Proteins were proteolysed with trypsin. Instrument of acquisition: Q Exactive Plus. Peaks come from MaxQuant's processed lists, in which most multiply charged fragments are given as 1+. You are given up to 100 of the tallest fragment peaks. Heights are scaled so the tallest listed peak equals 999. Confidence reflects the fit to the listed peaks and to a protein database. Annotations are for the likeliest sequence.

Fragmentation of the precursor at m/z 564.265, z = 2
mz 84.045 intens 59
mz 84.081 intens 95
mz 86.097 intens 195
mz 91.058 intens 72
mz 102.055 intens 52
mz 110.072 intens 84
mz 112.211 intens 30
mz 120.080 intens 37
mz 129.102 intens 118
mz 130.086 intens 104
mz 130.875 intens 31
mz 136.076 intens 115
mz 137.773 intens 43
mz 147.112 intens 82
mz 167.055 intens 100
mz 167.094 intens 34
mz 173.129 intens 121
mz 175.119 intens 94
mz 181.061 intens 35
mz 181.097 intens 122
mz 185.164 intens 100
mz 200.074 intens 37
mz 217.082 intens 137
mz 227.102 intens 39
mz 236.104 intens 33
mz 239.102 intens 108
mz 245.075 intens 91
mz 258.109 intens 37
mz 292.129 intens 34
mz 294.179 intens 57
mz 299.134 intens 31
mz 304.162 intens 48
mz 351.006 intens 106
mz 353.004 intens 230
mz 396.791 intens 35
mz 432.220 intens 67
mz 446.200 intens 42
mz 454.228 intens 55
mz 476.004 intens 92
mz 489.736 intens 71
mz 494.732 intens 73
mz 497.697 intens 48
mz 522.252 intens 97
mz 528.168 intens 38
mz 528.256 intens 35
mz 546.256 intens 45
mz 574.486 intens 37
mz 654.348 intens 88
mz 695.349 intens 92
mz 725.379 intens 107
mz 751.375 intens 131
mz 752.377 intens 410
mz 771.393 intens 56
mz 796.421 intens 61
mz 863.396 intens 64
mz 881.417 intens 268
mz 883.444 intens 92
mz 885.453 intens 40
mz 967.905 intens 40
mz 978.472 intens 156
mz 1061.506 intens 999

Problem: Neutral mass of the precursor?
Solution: Neutral mass = 2 × (m/z − 1.00728) = 1126.515 Da.

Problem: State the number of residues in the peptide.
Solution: Peptide length = 11 residues.

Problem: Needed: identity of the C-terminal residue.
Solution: K, lysine.

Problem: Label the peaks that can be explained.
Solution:
y1 +K: 147.11
y4 +YGS: 454.23
y6 +SI: 654.35
y7 +A: 725.38
y8 +A: 796.42
y9 +S: 883.44
b2 +DE: 245.08
y1-H2O: 129.10
y1-NH3: 130.09
a2: 217.08
immonium E-H2O: 84.05
immonium K-NH3: 84.08
immonium L/I: 86.10
immonium E: 102.06
immonium Y: 136.08

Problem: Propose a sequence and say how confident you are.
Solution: {"DESAASIYGSK": 0.99}